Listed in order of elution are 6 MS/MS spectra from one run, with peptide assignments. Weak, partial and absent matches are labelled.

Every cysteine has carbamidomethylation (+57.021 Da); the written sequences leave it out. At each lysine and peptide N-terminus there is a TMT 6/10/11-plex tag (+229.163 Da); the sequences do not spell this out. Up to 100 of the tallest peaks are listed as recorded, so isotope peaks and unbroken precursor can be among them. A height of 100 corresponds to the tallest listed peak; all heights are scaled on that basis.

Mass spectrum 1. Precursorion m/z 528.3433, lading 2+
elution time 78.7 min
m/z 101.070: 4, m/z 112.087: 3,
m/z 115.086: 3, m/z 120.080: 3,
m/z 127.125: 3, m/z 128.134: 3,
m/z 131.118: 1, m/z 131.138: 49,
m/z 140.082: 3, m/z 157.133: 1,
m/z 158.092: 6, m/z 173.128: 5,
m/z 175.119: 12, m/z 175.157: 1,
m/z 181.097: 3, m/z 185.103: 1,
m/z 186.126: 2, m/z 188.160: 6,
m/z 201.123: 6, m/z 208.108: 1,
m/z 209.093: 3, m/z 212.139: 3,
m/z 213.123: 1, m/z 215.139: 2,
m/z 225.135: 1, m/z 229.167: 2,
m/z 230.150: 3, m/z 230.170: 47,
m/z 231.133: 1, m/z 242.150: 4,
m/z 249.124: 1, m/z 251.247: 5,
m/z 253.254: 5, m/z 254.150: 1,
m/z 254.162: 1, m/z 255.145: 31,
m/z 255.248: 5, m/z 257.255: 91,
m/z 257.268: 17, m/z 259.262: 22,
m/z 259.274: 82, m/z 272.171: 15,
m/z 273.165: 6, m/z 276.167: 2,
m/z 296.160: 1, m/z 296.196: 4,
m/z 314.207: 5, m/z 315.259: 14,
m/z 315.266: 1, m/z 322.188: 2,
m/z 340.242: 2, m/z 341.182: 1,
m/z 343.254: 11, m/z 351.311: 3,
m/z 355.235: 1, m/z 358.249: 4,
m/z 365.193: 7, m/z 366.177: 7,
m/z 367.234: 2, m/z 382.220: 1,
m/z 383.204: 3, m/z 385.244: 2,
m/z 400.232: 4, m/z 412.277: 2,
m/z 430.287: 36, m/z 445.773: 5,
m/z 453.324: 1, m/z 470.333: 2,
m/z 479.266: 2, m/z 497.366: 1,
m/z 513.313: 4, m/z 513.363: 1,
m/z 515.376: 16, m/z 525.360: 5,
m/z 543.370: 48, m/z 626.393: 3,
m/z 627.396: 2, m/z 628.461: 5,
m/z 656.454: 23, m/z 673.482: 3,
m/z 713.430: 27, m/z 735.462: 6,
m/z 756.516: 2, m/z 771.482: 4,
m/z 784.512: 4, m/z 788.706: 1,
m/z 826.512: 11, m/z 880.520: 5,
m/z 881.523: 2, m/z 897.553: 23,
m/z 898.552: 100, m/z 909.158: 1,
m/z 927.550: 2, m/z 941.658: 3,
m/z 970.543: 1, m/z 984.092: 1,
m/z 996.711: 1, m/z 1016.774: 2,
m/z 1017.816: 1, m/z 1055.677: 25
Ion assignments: 131.138 -> reporter | 543.370 -> b3 | 230.170 -> whole tag | 430.287 -> b2 | 255.145 -> y2-17 | 713.430 -> y6 | 1055.677 -> parent | 656.454 -> b4 | 515.376 -> a3 | 272.171 -> y2 | 315.259 -> a1 | 175.119 -> y1 | 343.254 -> b1 | 158.092 -> y1-17 | 314.207 -> internal SII | 525.360 -> b3-18 | 628.461 -> a4 | 784.512 -> b5 | 513.313 -> y4 | 101.070 -> Imm-Q | 400.232 -> y3 | 296.196 -> internal SII-18 | 112.087 -> Imm-R-17 | 128.134 -> reporter | 383.204 -> y3-17 | 626.393 -> y5 | 127.125 -> reporter | 412.277 -> b2-18 | 756.516 -> a5 | 627.396 -> y5 iso1 | 382.220 -> y3-18 | 355.235 -> internal IIQ | 254.162 -> y2-18
ID: ISIIQPR [0.90]
Cleavages seen: 6 of 6

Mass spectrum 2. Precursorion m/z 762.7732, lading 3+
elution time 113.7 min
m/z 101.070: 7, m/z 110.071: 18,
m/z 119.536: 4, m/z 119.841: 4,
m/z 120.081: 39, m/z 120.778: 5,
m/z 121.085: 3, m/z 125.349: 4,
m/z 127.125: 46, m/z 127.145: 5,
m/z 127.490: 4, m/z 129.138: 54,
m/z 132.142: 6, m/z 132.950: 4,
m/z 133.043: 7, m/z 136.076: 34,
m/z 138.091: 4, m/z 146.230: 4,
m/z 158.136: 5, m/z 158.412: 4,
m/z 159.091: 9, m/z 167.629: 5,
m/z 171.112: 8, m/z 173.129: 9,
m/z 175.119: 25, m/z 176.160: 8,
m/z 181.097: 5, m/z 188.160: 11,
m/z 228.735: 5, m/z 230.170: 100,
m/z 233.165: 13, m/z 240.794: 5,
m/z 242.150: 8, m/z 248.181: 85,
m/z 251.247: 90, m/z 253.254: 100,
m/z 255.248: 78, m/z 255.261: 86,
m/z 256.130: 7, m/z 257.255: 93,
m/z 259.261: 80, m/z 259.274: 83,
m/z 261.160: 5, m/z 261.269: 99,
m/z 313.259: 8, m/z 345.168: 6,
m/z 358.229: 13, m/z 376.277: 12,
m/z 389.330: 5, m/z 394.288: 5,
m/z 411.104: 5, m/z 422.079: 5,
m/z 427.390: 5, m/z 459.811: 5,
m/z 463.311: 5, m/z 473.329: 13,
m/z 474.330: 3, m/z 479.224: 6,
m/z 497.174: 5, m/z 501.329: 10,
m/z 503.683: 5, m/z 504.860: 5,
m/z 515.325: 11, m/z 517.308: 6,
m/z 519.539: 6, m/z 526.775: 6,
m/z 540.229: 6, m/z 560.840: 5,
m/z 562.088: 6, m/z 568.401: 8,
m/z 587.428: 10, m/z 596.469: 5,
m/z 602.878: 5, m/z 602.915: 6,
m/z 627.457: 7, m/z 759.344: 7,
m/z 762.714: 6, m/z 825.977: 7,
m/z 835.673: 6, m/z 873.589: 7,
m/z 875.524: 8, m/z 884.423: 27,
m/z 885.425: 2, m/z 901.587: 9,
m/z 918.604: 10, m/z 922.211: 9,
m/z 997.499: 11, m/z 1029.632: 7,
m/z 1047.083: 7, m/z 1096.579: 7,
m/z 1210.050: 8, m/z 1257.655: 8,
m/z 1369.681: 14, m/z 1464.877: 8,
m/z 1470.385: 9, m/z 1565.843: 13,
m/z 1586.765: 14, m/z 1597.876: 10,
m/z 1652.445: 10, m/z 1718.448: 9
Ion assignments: 230.170 -> whole tag | 129.138 -> reporter | 127.125 -> reporter | 120.081 -> Imm-F | 136.076 -> Imm-Y | 884.423 -> y7 | 175.119 -> y1 | 1586.765 -> y13 | 515.325 -> b5^2 | 997.499 -> y8 | 587.428 -> b1 | 901.587 -> b4 | 1257.655 -> y10 | 873.589 -> a4 | 1029.632 -> b5 | 101.070 -> Imm-Q | 121.085 -> Imm-F iso1 | 885.425 -> y7 iso1
ID: KLNSQIFLGPTYYQR [0.50] / another sequence or form [0.50]

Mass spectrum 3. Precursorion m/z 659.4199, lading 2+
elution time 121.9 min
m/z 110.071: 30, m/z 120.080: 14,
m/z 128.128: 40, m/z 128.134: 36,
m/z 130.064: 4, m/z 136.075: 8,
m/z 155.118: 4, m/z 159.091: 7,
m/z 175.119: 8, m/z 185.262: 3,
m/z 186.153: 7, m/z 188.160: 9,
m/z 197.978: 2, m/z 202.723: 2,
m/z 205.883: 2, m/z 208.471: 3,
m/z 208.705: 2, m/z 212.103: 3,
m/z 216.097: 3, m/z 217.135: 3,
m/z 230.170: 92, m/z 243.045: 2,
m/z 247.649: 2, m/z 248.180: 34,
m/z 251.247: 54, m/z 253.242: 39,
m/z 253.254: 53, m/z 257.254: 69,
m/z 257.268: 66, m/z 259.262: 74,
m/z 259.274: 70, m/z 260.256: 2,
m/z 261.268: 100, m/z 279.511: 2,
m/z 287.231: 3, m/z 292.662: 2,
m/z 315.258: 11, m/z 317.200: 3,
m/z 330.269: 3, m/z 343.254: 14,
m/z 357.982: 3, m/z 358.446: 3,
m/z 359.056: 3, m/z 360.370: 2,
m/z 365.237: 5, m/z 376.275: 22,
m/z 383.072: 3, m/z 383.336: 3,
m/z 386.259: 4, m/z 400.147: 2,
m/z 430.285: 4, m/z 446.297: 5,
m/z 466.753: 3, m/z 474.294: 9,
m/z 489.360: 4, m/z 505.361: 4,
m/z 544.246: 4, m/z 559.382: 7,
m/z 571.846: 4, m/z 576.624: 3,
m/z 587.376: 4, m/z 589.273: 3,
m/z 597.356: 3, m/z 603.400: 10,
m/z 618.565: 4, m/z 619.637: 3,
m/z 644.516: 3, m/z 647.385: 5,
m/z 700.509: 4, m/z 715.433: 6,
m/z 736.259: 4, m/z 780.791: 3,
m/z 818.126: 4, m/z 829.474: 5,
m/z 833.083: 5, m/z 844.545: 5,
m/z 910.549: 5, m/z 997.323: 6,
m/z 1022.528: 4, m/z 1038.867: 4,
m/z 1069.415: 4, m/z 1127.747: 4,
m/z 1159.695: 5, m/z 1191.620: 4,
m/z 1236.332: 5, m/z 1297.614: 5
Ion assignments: 230.170 -> whole tag | 128.128 -> reporter | 128.134 -> reporter | 376.275 -> y1 | 343.254 -> b1 | 315.258 -> a1 | 603.400 -> y3 | 474.294 -> b2 | 559.382 -> a3 | 715.433 -> b4 | 446.297 -> a2 | 829.474 -> b5 | 844.545 -> y5 | 587.376 -> b3 | 489.360 -> y2
ID: LMLQNIK [0.65] / another sequence or form [0.35]

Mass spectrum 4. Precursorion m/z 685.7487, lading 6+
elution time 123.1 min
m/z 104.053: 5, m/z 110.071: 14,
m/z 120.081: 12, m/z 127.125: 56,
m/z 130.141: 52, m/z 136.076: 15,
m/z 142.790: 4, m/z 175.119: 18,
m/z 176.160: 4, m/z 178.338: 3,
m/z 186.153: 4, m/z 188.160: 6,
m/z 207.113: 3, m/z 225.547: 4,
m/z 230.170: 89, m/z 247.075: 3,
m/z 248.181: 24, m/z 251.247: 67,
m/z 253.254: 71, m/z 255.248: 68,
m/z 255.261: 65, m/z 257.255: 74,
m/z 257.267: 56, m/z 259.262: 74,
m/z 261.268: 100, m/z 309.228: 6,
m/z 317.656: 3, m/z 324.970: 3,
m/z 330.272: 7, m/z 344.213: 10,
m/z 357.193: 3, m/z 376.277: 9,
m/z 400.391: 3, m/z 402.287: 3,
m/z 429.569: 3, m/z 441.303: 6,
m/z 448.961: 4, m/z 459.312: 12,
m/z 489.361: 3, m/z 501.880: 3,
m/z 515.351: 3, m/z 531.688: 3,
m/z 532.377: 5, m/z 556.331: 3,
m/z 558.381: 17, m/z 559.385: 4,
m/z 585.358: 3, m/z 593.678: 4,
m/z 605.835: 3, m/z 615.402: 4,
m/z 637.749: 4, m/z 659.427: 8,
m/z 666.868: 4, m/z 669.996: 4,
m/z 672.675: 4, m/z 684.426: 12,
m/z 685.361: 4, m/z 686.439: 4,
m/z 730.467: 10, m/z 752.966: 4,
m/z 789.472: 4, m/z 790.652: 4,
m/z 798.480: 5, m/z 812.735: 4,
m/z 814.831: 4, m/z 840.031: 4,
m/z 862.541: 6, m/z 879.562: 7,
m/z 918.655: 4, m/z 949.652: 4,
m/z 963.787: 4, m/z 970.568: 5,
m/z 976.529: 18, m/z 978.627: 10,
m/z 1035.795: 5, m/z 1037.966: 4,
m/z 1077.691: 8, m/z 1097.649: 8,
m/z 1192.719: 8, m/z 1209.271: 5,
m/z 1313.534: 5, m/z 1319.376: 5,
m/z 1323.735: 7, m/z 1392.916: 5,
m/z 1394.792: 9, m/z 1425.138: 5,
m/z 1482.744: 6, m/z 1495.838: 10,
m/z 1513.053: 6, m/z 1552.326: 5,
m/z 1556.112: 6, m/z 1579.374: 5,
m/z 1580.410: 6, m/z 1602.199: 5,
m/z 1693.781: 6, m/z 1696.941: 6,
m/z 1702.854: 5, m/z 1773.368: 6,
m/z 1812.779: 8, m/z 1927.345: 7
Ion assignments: none made
ID: none found

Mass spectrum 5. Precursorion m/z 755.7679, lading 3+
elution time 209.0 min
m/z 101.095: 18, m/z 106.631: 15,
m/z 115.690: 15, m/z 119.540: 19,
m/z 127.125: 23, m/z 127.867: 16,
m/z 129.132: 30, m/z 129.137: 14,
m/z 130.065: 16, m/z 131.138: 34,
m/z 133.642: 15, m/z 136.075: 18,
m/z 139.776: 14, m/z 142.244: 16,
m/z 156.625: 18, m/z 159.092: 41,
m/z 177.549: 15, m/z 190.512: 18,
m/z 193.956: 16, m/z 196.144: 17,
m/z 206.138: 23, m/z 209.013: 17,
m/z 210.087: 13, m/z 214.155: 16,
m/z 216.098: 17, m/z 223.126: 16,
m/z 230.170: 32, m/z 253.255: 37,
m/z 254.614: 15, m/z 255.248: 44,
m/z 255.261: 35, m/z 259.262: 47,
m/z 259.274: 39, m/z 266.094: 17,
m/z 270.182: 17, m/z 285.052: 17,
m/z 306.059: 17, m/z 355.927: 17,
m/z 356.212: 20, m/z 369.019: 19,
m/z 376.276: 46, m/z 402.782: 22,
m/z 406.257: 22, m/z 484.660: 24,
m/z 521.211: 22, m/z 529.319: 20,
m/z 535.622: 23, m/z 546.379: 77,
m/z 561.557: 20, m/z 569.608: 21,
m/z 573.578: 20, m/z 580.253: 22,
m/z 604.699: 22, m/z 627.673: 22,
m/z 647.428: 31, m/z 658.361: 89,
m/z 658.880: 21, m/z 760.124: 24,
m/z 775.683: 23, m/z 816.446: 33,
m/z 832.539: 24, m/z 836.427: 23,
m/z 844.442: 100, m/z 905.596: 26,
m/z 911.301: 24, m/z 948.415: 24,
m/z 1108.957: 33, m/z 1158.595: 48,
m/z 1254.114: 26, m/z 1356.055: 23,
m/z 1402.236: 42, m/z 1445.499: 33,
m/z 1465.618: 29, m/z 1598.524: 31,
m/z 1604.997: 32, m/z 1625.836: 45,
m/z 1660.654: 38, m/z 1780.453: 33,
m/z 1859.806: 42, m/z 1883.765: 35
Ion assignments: 844.442 -> b5 | 658.361 -> b4 | 546.379 -> y3 | 1158.595 -> b8 | 376.276 -> y1 | 159.092 -> Imm-W | 131.138 -> reporter | 816.446 -> a5 | 230.170 -> whole tag | 647.428 -> y4 | 129.132 -> reporter | 127.125 -> reporter | 529.319 -> b3 | 136.075 -> Imm-Y | 129.137 -> reporter
ID: IGEEWVTNLYALTGLK [0.90]
Cleavages seen: 7 of 15 | Taxon: Mytilus galloprovincialis

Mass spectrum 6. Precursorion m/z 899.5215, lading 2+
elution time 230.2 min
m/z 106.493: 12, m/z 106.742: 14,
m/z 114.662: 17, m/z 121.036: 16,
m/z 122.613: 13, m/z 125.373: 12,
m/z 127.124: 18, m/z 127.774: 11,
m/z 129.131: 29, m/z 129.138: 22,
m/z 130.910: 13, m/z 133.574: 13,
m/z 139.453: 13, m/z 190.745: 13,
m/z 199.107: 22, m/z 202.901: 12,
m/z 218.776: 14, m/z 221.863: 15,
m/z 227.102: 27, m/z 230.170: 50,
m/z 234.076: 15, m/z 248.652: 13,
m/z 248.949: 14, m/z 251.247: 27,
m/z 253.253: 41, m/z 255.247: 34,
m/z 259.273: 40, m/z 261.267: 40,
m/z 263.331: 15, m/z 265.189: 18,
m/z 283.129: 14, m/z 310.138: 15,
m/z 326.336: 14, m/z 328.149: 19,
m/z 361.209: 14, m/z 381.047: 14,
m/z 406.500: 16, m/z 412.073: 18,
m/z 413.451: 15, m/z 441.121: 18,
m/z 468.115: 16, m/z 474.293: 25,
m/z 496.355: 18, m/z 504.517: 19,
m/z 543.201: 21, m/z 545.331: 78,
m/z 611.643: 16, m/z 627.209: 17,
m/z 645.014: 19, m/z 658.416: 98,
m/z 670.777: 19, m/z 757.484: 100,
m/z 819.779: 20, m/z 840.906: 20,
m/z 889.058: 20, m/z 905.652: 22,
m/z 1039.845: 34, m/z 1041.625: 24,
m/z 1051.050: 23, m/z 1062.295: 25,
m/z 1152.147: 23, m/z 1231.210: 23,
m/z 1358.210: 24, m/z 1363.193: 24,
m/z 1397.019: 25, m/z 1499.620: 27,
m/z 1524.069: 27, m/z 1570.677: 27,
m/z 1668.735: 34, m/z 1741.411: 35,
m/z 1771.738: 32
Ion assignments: 757.484 -> b5 | 658.416 -> b4 | 545.331 -> b3 | 230.170 -> whole tag | 129.131 -> reporter | 474.293 -> b2 | 1041.625 -> b8 | 129.138 -> reporter | 328.149 -> internal PET | 127.124 -> reporter | 310.138 -> internal PET-18 | 361.209 -> b1
ID: MLALVLNGLPETANL [0.45] / another sequence or form [0.55]

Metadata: The analysed material came from Mytilus galloprovincialis. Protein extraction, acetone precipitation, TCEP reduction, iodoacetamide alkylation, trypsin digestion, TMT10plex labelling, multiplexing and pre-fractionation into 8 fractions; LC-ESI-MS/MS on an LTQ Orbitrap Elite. Sample details: material: oocytes; multiplexed conditions: seawater control, DMSO 1.5 M, ethylene glycol 1.5 M, each cryoprotectant with flash freezing or monitored slow freezing; fraction: 8. Proteolysis: trypsin. Spectrometer: LTQ Orbitrap Elite.